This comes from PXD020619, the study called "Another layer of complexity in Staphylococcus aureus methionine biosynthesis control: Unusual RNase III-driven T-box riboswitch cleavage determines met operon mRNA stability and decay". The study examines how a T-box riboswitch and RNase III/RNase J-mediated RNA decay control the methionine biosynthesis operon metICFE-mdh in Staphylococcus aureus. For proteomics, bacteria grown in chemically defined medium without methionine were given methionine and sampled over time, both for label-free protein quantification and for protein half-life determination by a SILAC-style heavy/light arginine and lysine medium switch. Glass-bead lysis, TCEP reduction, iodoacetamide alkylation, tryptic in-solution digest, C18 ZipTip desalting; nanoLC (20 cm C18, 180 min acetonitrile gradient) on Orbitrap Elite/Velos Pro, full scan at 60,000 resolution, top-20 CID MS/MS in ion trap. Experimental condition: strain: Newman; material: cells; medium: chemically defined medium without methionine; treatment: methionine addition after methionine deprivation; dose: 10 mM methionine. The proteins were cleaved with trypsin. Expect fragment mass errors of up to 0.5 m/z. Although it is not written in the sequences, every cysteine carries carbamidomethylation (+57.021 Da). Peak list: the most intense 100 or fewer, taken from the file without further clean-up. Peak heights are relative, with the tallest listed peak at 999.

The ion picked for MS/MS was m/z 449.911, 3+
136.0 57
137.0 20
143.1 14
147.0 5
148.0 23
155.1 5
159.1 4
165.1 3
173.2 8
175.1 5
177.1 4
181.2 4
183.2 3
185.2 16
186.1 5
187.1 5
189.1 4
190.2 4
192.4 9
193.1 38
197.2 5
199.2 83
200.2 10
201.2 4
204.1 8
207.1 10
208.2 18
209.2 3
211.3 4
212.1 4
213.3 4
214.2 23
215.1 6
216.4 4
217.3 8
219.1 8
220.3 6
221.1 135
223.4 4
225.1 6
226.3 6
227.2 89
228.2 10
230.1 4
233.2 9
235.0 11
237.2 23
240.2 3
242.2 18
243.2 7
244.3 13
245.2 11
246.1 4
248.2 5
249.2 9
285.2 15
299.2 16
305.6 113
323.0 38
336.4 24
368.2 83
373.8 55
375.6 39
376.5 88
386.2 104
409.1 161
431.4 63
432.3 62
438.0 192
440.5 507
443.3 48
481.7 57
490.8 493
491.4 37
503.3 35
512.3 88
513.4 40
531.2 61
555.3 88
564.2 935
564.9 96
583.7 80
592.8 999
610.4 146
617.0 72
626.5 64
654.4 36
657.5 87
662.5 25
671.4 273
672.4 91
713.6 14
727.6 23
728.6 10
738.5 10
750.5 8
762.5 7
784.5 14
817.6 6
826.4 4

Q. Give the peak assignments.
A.
- 610.4: y5+
- 305.6: y5++
- 373.8: y6++
- 490.8: y8++
- 564.2: y9++
- 592.8: y10++
- 221.1: b2+
- 368.2: b3+
- 531.2: b4+
- 193.1: a2+
- 409.1: y7++ or b7-H2O++

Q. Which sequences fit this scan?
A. YGFYAK[Label:13C(6)15N(2)]PTLNR[Label:13C(6)15N(4)] 99%